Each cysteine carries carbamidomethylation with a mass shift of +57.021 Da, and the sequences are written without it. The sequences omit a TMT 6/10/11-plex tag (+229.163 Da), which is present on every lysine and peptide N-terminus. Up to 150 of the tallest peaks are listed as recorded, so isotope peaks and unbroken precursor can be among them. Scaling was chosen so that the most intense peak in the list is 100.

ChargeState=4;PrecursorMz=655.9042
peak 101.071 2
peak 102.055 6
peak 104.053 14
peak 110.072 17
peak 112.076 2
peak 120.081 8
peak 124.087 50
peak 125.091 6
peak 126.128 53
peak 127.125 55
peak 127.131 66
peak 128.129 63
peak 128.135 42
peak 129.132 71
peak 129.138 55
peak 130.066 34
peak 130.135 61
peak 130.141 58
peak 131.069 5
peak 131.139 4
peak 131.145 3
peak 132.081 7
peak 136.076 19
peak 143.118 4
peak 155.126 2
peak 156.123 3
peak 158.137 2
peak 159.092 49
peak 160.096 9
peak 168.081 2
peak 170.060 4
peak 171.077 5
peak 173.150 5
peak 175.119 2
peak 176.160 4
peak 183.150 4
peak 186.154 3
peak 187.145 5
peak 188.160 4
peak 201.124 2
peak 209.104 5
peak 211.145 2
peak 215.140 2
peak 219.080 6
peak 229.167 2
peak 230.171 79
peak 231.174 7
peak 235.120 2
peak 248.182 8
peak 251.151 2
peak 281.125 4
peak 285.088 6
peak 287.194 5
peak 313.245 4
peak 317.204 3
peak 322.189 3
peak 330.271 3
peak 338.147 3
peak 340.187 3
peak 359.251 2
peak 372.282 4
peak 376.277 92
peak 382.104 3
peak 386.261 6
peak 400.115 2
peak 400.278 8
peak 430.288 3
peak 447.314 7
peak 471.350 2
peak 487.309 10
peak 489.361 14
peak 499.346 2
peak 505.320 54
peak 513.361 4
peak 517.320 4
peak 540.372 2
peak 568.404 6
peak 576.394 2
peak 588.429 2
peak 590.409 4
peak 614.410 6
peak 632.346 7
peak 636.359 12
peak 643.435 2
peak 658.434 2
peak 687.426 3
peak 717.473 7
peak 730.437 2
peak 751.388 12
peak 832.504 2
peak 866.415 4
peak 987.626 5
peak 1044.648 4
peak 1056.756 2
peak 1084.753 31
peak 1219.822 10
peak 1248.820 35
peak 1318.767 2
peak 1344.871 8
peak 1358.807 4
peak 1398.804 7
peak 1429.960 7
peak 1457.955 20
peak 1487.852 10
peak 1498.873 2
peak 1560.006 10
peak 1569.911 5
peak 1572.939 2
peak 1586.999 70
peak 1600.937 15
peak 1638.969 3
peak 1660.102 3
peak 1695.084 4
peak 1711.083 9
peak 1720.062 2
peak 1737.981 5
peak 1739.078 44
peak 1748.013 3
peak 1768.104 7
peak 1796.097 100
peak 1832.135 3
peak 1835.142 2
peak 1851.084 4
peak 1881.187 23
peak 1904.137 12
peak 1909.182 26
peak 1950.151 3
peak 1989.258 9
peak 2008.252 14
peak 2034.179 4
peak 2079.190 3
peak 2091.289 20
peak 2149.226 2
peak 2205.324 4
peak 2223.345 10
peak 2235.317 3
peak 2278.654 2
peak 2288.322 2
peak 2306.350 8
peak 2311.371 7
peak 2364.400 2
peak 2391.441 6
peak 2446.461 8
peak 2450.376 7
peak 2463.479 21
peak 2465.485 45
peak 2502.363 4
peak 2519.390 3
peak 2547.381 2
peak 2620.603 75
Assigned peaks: 376.277 y1 +K, 489.361 y2 +L, 588.429 y3 +V, 717.473 y4 +E, 832.504 y5 +D, 1660.102 y8 +KLK, 1989.258 y11 +TVE, 317.204 b1 +S, 430.288 b2 +L, 517.320 b3 +S, 632.346 b4 +D, 1318.767 b8, 1904.137 b11 +LKD, 359.251 y1-NH3, 471.350 y2-H2O, 2620.603 parent, 102.055 immonium E, 230.171 intact tag, 126.128 tag reporter, 127.125 tag reporter, 127.131 tag reporter, 128.129 tag reporter, 128.135 tag reporter, 129.132 tag reporter, 129.138 tag reporter, 130.135 tag reporter, 130.141 tag reporter, 131.139 tag reporter, 131.145 tag reporter, 231.174 intact tag 13C
Match: SLSDTVEKLKDEVLK - 90%
Theoretical neutral mass: 2619.5870 Da
Explained intensity: 43%
Cleavages seen: 11 of 14
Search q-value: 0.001
From protein: Dynactin subunit 1 (DCTN1, Q14203)
Taxon: Homo sapiens
Neutral mass: 2619.588 Da

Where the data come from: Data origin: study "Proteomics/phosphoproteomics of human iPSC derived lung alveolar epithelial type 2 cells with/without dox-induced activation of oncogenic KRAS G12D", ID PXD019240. Species: Homo sapiens. Conditions of this sample: strain: iPSC line with NKX2-1 GFP and SFTPC tdTomato reporters; material: iPSC-derived alveolar epithelial type 2 cells; genotype: doxycycline-inducible KRAS G12D in AAVS1; extract: whole proteome; tmt mix: doxycycline vs vehicle. Digestion was done with trypsin. Instrument used: Q Exactive HF-X. Charge deconvolution was applied to those fragments whose charge was readable.